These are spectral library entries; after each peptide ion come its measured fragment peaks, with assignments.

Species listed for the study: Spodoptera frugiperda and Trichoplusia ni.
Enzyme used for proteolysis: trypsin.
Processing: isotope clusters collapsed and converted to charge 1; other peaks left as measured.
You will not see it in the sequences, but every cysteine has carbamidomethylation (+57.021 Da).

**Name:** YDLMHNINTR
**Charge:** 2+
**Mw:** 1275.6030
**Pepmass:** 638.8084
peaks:
110.0716 / 42.9 = imm(H)
120.0811 / 7.4
129.1025 / 17.8
136.0758 / 36.3 = imm(Y)
143.1180 / 6.8
146.0601 / 8.4
147.1129 / 10.7
173.1287 / 5.7
174.0544 / 11.9
175.1191 / 25.4 = y1
185.0559 / 13.7
191.0815 / 5.6
199.0871 / 8.5
201.1233 / 9.0
227.0817 / 12.0
233.0921 / 6.9
251.1042 / 21.9 = a2
261.1558 / 5.8
269.1061 / 10.7 = MH internal
278.1135 / 20.2
279.0972 / 40.6 = b2
332.1929 / 8.0
349.1502 / 16.6
364.1852 / 5.9 = a3
390.2099 / 6.6 = y3
392.1819 / 14.2 = b3
433.2412 / 10.8
503.2940 / 13.9 = y4
554.2562 / 6.6
617.3367 / 48.4 = y5
643.3770 / 19.1
730.4101 / 9.3
737.3674 / 8.2 = y6-17
754.3954 / 100.0 = y6
858.4697 / 14.8
885.4357 / 38.5 = y7
929.5049 / 12.4
998.5207 / 13.5 = y8
1000.5421 / 9.0
1113.5479 / 10.2 = y9
Probability correct: 0.99

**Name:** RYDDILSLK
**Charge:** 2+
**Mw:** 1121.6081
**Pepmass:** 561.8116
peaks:
110.0716 / 27.8
120.0810 / 14.7
129.1024 / 71.9 = y1-18
130.0864 / 73.7 = y1-17
136.0757 / 9.3 = imm(Y)
147.1128 / 94.0 = y1
173.1285 / 14.1 = LS-28 internal
183.1129 / 7.0 = LS-18 internal
201.1234 / 7.6 = LS internal
237.1347 / 9.8
242.1862 / 5.6 = y2-18
260.1969 / 30.6 = y2
347.2291 / 27.5 = y3
352.1602 / 5.7
435.1967 / 19.6 = b3
460.3137 / 5.5 = y4
466.2038 / 9.9
533.1990 / 14.3 = b4-17
550.2255 / 100.0 = b4
565.2715 / 7.2
573.3984 / 6.3 = y5
579.3237 / 26.0
646.2845 / 7.3 = b5-17
650.3631 / 33.0
663.3093 / 83.7 = b5
693.4131 / 5.6
748.3975 / 22.4 = a6
763.4462 / 5.6
764.4499 / 10.9
776.3930 / 41.5 = b6
833.4110 / 6.8
835.4277 / 20.1 = a7
845.4126 / 62.6 = b7-18
863.4241 / 63.8 = b7
930.5034 / 5.7
948.5139 / 40.5 = a8
976.5085 / 13.4 = b8
994.5255 / 5.2
1022.5469 / 8.1
1122.6157 / 49.0 = precursor
Probability correct: 0.99

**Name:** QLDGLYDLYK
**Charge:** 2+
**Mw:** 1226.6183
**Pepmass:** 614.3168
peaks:
110.0716 / 21.0
120.0811 / 51.9
129.0661 / 18.7
129.1024 / 45.8 = y1-18
130.0865 / 37.9 = y1-17
133.0431 / 15.6
136.0758 / 59.3 = imm(Y)
141.0658 / 15.5
147.1129 / 57.6 = y1
156.0767 / 12.1
158.0924 / 15.6
169.1335 / 9.4
175.1192 / 18.7
185.1650 / 26.8
186.0873 / 10.0
196.1446 / 42.3
197.1286 / 100.0
201.1233 / 9.6 = LD-28 internal
214.1550 / 46.8 = a2
224.1395 / 16.4 = b2-18
225.1233 / 35.2 = b2-17
229.1179 / 9.4 = LD internal
244.1292 / 9.2
261.1564 / 18.9
279.0976 / 14.5 = YD internal
286.1392 / 18.7 = LDG internal
310.1764 / 45.8 = y2
340.1498 / 17.2 = b3-17
392.1815 / 23.6 = LYD internal
397.1717 / 21.4 = b4-17
423.2603 / 19.1 = y3
484.3246 / 14.0
509.2712 / 12.3 = b5-18
538.2877 / 20.1 = y4
701.3502 / 35.1 = y5
787.3615 / 41.0 = b7-18
871.4547 / 17.6 = y7
900.4470 / 9.5 = b8-18
906.4829 / 31.5
986.4827 / 19.9 = y8
Probability correct: 0.99

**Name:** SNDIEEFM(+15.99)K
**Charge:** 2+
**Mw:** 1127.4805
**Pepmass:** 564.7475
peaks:
110.0714 / 21.2
115.0503 / 35.5
120.0808 / 41.0 = imm(F)
129.1022 / 58.3 = y1-18
130.0862 / 23.6 = y1-17
136.0755 / 15.1
147.1125 / 37.3 = y1
157.0605 / 53.0
167.0449 / 17.3
174.0871 / 16.0 = a2
184.0714 / 12.5 = b2-18
185.0555 / 45.4 = b2-17
201.1230 / 36.6
202.0819 / 93.8 = b2
214.0859 / 12.3
230.0767 / 17.6 = ND internal
230.1494 / 31.1 = y2-64
259.0906 / 21.1 = EE internal
294.1474 / 49.0 = y2
295.1103 / 14.1 = FM(+15.99) internal
299.0981 / 14.8 = b3-18
300.0817 / 50.0 = b3-17
317.1085 / 100.0 = b3
367.1604 / 41.6
377.2175 / 38.7 = y3-64
385.1709 / 49.4
388.1494 / 14.1 = EEF-18 internal
406.1595 / 13.0 = EEF internal
441.2158 / 33.8 = y3
488.2535 / 15.3
506.2609 / 22.1 = y4-64
570.2579 / 19.9 = y4
617.2906 / 30.9
635.3023 / 58.3 = y5-64
681.2881 / 15.5 = y5-18
699.2995 / 39.1 = y5
748.3862 / 25.4 = y6-64
812.3824 / 11.7 = y6
863.4121 / 34.9 = y7-64
927.4109 / 12.0 = y7
Probability correct: 0.99

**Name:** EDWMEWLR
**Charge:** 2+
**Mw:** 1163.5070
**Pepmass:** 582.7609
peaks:
110.0714 / 20.1
120.0810 / 26.0
129.1024 / 11.0
130.0652 / 10.3
130.0865 / 7.5
132.0804 / 7.6
136.0757 / 15.1
147.1123 / 10.7
157.1331 / 7.1
158.0923 / 6.2 = y1-17
159.0915 / 100.0 = imm(W)
170.0604 / 7.0
173.1283 / 5.1
175.1189 / 40.6 = y1
181.0605 / 10.2
187.0868 / 14.7
197.1285 / 5.1
199.0712 / 11.8
199.1804 / 7.5
217.0813 / 5.2 = a2
227.0650 / 10.2 = b2-18
245.0750 / 6.9 = b2
261.0897 / 5.0 = ME internal
271.1737 / 13.1 = y2-17
288.2028 / 13.6 = y2
385.1502 / 11.0
395.1353 / 10.0
411.1624 / 6.1
413.1452 / 18.2 = b3-18
447.1687 / 5.4 = WME internal
474.2820 / 33.5 = y3
524.2459 / 8.0
585.3058 / 7.8
603.3243 / 50.7 = y4
734.3626 / 53.8 = y5
736.3497 / 5.4
753.3513 / 20.3
866.4355 / 27.4
920.4416 / 18.9 = y6
979.5161 / 5.9
Probability correct: 0.99

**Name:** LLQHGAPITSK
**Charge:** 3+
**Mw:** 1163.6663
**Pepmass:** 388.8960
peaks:
110.0715 / 100.0 = imm(H)
120.0809 / 10.4
129.1023 / 34.3 = y1-18
130.0863 / 18.1 = y1-17
131.1180 / 11.5
136.0757 / 46.7
147.1127 / 26.9 = y1
175.1189 / 40.4
180.0948 / 21.4
183.1490 / 16.7 = PI-28 internal
185.0709 / 7.6
195.0876 / 8.2 = HG internal
199.1804 / 26.8 = a2
211.1440 / 9.1 = PI internal
216.1342 / 8.4 = y2-18
220.1194 / 7.6
221.1030 / 12.0
225.0989 / 9.2
234.1447 / 24.7 = y2
248.1139 / 13.5
249.0976 / 16.0
249.1593 / 11.7
266.1244 / 14.3 = QH internal
306.1189 / 12.4
312.1771 / 24.1
335.1921 / 33.5 = y3
377.1553 / 15.4
425.2602 / 19.8
460.7508 / 8.3 = y9-18(2+)
470.2720 / 11.3
507.2689 / 12.0
545.3299 / 38.9 = y5
559.3007 / 8.2
592.3559 / 8.0 = a6
620.3526 / 8.4 = b6
673.3875 / 27.3 = y7
753.4363 / 12.6
810.4462 / 48.0 = y8
890.4973 / 8.6
921.4842 / 13.9 = y9-17
Probability correct: 0.99